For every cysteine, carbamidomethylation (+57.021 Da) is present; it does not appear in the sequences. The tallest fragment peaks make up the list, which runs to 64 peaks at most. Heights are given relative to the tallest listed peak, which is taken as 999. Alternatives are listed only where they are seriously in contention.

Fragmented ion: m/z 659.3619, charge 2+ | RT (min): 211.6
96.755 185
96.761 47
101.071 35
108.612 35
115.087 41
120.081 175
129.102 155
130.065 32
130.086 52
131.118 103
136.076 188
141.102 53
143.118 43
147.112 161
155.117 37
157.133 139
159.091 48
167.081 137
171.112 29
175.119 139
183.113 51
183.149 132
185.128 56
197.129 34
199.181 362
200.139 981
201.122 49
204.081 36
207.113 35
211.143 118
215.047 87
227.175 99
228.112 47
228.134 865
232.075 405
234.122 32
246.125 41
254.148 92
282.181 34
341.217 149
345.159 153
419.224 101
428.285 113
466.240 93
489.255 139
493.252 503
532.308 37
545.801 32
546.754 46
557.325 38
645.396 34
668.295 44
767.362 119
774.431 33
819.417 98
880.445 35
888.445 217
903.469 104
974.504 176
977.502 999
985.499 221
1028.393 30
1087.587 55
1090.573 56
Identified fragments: 175.12 [y1], 466.24 [y3], 668.30 [y5], 767.36 [y6], 880.45 [y7], 977.50 [y8], 489.26 [y8++], 545.80 [y9++], 228.13 [b2], 341.22 [b3], 200.14 [a2], 183.15 [internal-IP-CO], 199.18 [internal-II-CO], 211.14 [internal-IP], 227.18 [internal-II], 101.07 [Q immonium], 136.08 [Y immonium]
Ranked matches:
* NIIPIVSDQYR (confident)
Chemical formula: C59H96N16O18 | Precursor error: +0.3 ppm | Intensity explained: 50% | Bonds covered: 7 of 10 | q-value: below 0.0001 | Protein match: AB hydrolase-1 domain-containing protein (TRIADDRAFT_60698, B3S949) | Stretches of unproven order: N1-I2, S7-D8, Q9-Y10
Apparently also in the isolation window: ACLAEEILSNAK [z=2] - 147.11 [y1], 232.08 [b2], 345.16 [b3], 419.22 [y4], 532.31 [y5], 774.43 [y7]

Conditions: This one is from Trichoplax sp. H2. Experimental condition: material: whole animals. The protease here was trypsin. Instrument used: Q Exactive. Fragmentation used: HCD.